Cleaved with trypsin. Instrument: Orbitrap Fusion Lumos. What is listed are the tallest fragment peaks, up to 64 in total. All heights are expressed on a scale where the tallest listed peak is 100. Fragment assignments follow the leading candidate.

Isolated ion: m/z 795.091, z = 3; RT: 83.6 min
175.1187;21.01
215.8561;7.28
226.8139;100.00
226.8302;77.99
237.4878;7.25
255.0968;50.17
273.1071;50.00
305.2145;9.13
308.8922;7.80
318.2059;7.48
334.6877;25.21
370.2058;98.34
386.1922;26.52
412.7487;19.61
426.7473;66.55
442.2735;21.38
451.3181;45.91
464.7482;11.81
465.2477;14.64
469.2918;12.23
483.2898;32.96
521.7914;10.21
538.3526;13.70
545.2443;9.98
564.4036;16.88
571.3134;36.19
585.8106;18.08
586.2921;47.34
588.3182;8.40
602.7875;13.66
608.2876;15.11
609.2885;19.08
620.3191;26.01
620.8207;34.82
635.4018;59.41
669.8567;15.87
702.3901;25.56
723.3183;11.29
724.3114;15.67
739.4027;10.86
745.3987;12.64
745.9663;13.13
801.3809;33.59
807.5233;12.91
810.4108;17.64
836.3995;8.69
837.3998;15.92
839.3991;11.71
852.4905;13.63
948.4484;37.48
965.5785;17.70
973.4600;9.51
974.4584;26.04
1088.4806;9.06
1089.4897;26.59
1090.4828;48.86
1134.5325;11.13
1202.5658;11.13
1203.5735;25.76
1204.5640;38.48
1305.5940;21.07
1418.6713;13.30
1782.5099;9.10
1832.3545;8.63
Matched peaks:
| m/z | ion |
|---|---|
| 175.1187 | y1 |
| 305.2145 | cleaved tag |
| 334.6877 | b3++ |
| 370.2058 | b4++ |
| 426.7473 | b5++ |
| 442.2735 | b1 |
| 483.2898 | b6++ |
| 571.3134 | b2 |
| 586.2921 | y5 |
| 739.4027 | b4 |
| 801.3809 | y7 |
| 852.4905 | b5 |
| 948.4484 | y8 |
| 965.5785 | b6 |
| 1134.5325 | y9 |
| 1305.5940 | y11 |
| 1418.6713 | y12 |
ID: [TMTpro]-HEPALLIGNWFSQPENAR
Reliability: 0.99
PTMs: a TMTpro tag on the N-terminus | Chemical formula: C102[13C]7H164N28[15N]2O30 | Calculated monoisotopic mass: 2382.2405 Da | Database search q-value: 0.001 | Residues whose order the peaks leave open: G8-N9, S12-Q13, P14-A17